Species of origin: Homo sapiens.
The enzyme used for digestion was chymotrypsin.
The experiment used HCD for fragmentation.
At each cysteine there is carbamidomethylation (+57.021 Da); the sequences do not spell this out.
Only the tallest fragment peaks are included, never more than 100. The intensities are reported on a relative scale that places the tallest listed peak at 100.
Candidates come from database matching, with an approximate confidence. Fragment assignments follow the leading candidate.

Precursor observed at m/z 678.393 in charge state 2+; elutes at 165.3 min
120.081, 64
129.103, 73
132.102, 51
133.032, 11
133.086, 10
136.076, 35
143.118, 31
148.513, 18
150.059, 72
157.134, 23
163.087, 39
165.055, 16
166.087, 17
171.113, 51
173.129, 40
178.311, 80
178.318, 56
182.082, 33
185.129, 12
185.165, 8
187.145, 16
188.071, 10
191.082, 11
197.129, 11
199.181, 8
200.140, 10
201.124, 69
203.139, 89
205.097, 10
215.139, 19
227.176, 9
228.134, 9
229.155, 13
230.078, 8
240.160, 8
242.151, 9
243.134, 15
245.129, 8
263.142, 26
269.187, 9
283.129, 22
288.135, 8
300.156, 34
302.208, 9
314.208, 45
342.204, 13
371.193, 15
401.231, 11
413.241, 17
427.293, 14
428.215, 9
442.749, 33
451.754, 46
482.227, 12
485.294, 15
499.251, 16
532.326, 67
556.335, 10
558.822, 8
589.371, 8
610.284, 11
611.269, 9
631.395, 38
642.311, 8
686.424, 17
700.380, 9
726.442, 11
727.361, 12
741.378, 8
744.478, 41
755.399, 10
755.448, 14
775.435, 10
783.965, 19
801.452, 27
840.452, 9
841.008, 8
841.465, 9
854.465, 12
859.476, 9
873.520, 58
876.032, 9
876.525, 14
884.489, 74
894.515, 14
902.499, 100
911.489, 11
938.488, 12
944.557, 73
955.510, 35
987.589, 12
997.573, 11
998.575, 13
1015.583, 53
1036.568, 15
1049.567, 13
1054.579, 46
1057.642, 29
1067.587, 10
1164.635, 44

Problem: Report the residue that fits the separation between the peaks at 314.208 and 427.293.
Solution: Gap 113.085: leucine or isoleucine (L/I), residue mass 113.084.

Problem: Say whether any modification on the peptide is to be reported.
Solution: Negative.

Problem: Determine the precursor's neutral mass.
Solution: Mass (neutral) 1354.771 Da, computed as (m/z − 1.00728) × 2.

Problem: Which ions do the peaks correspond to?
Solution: 132.102 is y1 | 203.139 is y2 | 302.208 is y3 | 201.124 is b2 | 314.208 is b3 | 427.293 is b4 | 556.335 is b5 | 726.442 is b7 | 841.465 is b8 | 955.510 is b9 | 1054.579 is b10 | 185.129 is y2-H2O | 911.489 is y9-H2O | 938.488 is b9-NH3 | 1036.568 is b10-H2O | 173.129 is a2

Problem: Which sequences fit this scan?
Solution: SLILEGLDNVVAL [0.99]

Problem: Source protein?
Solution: Low-density lipoprotein receptor-related protein 2 (LRP2, P98164), residues 3220 to 3232.

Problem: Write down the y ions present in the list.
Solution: y1, y2 and y3.

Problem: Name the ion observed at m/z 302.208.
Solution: m/z 302.208 represents y3, namely the last 3 residues (VAL), charge 1+.